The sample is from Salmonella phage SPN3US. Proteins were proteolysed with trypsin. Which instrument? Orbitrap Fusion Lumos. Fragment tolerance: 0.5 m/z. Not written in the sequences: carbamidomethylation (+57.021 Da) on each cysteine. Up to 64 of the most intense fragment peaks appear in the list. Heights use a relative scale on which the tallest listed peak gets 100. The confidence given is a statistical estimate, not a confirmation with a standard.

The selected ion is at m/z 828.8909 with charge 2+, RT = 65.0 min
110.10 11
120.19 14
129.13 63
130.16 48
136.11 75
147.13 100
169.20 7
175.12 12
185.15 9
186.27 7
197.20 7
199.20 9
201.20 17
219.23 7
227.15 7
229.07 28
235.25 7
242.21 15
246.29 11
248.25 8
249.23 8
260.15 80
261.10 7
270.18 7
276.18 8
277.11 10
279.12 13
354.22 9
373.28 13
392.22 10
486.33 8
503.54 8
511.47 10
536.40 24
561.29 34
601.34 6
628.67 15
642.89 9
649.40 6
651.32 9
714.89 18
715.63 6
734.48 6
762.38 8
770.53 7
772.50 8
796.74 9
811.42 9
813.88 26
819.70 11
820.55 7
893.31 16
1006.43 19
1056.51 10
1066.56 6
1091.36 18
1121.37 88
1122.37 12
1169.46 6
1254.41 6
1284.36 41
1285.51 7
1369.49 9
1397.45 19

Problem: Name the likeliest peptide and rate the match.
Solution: [Delta:H(2)C(2)]-SDYEDRVDDYIIK (prob. 85%) or none of these (prob. 15%)

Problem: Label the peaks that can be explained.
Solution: [(147.13, "y1"), (260.15, "y2"), (373.28, "y3"), (536.40, "y4"), (651.32, "y5"), (511.47, "y8++"), (714.89, "y11++"), (772.50, "y12++"), (229.07, "b2"), (392.22, "b3"), (1006.43, "b8"), (1121.37, "b9"), (561.29, "b9++"), (1284.36, "b10"), (642.89, "b10++"), (1397.45, "b11"), (129.13, "y1-H2O"), (242.21, "y2-H2O"), (201.20, "a2"), (819.70, "precursor-H2O++"), (136.11, "imm Y"), (1122.37, "b9 isotope"), (1285.51, "b10 isotope")]

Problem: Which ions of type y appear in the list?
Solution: y1, y2, y3, y4, y5, y8, y11 and y12.

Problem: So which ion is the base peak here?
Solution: The ion at m/z 147.13 is y1, corresponding to the last residue (K), charge 1+.

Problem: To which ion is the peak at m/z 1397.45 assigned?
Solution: The ion observed at m/z 1397.45 is b11. It represents the first 11 residues (SDYEDRVDDYI), charge 1+.